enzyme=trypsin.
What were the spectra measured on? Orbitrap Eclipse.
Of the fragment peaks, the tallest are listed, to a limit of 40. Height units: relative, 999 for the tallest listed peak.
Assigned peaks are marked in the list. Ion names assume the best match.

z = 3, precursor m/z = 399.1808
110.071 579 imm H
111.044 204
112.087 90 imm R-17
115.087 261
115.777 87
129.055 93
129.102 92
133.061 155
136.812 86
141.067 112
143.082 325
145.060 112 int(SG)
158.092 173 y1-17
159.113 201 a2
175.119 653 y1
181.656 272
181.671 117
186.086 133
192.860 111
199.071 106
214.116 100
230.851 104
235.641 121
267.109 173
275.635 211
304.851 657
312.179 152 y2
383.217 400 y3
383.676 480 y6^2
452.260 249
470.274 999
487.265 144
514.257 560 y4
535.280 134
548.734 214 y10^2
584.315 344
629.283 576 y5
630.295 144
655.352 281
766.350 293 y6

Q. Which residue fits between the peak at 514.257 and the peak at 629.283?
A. A gap of 115.026 fits aspartate (D), residue mass 115.027.

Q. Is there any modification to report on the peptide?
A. No reportable modification.

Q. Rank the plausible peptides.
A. VSGADHDMAHR, 99%

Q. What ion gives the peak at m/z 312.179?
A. It is y2 at m/z 312.179: the last 2 residues (HR), charge 1+.

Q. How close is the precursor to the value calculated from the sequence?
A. The calculated value is m/z 399.1806, and the resulting error is +0.5 ppm.

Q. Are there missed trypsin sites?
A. No.

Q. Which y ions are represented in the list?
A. y1, y2, y3, y4, y5, y6 and y10.